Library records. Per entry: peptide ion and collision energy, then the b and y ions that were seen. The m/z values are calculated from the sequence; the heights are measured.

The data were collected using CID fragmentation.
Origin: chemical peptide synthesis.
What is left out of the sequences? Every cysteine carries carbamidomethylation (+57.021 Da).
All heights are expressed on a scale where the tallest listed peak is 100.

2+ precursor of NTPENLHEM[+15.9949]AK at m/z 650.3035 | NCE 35
216.098	2 <b2>
218.150	1 <y2>
313.151	1 <b3>
316.147	1 <y5^2>
365.185	2 <y3>
372.689	1 <y6^2>
403.693	1 <b7^2>
442.193	1 <b4>
468.215	1 <b8^2>
494.228	4 <y4>
494.232	4 <y8^2>
541.732	1 <b9^2>
542.758	100 <y9^2>
556.236	1 <b5>
577.251	1 <b10^2>
593.282	6 <y10^2>
631.287	6 <y5>
669.320	1 <b6>
744.371	2 <y6>
806.379	2 <b7>
858.414	4 <y7>
935.422	1 <b8>
987.456	2 <y8>
1082.457	1 <b9>
1084.509	18 <y9>
1153.494	1 <b10>
1185.557	1 <y10>

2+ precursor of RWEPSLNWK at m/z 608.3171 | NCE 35
285.145	1 <b4^2>
328.661	1 <b5^2>
333.192	25 <y2>
343.188	8 <b2>
372.706	1 <y6^2>
385.203	3 <b6^2>
437.227	1 <y7^2>
442.225	1 <b7^2>
447.235	12 <y3>
472.230	52 <b3>
535.264	9 <b8^2>
560.319	4 <y4>
569.283	3 <b4>
647.351	1 <y5>
656.315	11 <b5>
744.404	50 <y6>
769.399	36 <b6>
873.446	3 <y7>
883.442	100 <b7>
1059.526	8 <y8>
1069.521	40 <b8>

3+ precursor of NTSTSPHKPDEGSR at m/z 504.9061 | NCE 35
175.119	1 <y1>
216.098	9 <b2>
224.611	1 <y4^2>
262.151	1 <y2>
282.125	1 <y5^2>
303.130	1 <b3>
319.172	1 <y3>
330.651	5 <y6^2>
363.164	1 <b7^2>
394.698	5 <y7^2>
404.178	1 <b4>
427.212	3 <b8^2>
448.215	4 <y4>
463.228	3 <y8^2>
491.210	1 <b5>
511.754	5 <y9^2>
533.252	1 <b10^2>
563.242	1 <y5>
605.794	19 <y11^2>
626.284	1 <b12^2>
649.310	100 <y12^2>
660.295	13 <y6>
669.800	1 <b13^2>
699.834	5 <y13^2>
725.321	1 <b7>
788.390	1 <y7>
853.416	1 <b8>
925.449	1 <y8>
1022.501	1 <y9>

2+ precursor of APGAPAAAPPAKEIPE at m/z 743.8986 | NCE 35
226.119	2 <b3>
245.113	31 <y2>
297.156	6 <b4>
358.197	2 <y3>
394.208	4 <b5>
440.742	1 <y8^2>
465.246	6 <b6>
476.261	1 <y9^2>
487.240	1 <y4>
500.782	1 <b12^2>
536.283	15 <b7>
565.304	6 <b13^2>
595.824	8 <y12^2>
607.320	40 <b8>
615.335	1 <y5>
621.846	36 <b14^2>
631.343	1 <y13^2>
670.372	9 <b15^2>
686.372	1 <y6>
704.373	2 <b9>
708.380	5 <y15^2>
783.425	1 <y7>
801.425	1 <b10>
872.462	4 <b11>
880.477	38 <y8>
951.515	6 <y9>
1000.557	3 <b12>
1022.552	3 <y10>
1093.589	1 <y11>
1129.600	3 <b13>
1190.642	16 <y12>
1242.684	100 <b14>
1261.679	1 <y13>
1318.700	1 <y14>
1339.737	1 <b15>

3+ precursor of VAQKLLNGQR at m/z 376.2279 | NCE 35
152.092	1 <y2^2>
171.113	21 <b2>
175.119	1 <y1>
180.603	1 <y3^2>
237.625	2 <y4^2>
270.679	1 <b5^2>
299.171	2 <b3>
303.178	1 <y2>
327.221	5 <b6^2>
350.709	1 <y6^2>
360.199	8 <y3>
384.242	1 <b7^2>
412.753	1 <b8^2>
414.756	15 <y7^2>
427.266	1 <b4>
474.242	11 <y4>
476.782	1 <b9^2>
478.785	79 <y8^2>
514.304	100 <y9^2>
540.350	2 <b5>
587.326	1 <y5>
653.434	2 <b6>
700.410	1 <y6>
767.477	1 <b7>
828.505	1 <y7>

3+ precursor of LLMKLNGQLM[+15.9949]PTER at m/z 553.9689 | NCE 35
175.119	1 <y1>
203.108	1 <y3^2>
227.175	12 <b2>
243.659	1 <b4^2>
251.635	7 <y4^2>
300.201	1 <b5^2>
304.162	1 <y2>
325.152	6 <y5^2>
357.223	1 <b6^2>
358.216	2 <b3>
381.694	9 <y6^2>
405.209	2 <y3>
449.763	10 <b8^2>
474.234	6 <y8^2>
486.311	2 <b4>
502.262	68 <y4>
506.305	12 <b9^2>
531.256	3 <y9^2>
579.822	23 <b10^2>
587.798	1 <y10^2>
599.395	3 <b5>
628.349	1 <b11^2>
649.297	21 <y5>
651.845	5 <y11^2>
713.438	5 <b6>
717.366	100 <y12^2>
762.381	9 <y6>
770.459	2 <b7>
773.908	10 <y13^2>
890.440	1 <y7>
898.518	10 <b8>
947.461	1 <y8>
1011.602	3 <b9>
1061.504	1 <y9>
1158.637	1 <b10>
1174.589	1 <y10>

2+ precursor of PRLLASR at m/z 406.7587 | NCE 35
175.119	80 <y1>
223.640	1 <y4^2>
254.161	52 <b2>
262.151	20 <y2>
276.187	3 <b5^2>
280.182	1 <y5^2>
319.703	3 <b6^2>
333.188	3 <y3>
358.232	21 <y6^2>
446.272	3 <y4>
480.329	2 <b4>
551.366	96 <b5>
559.356	1 <y5>
638.398	100 <b6>
715.457	23 <y6>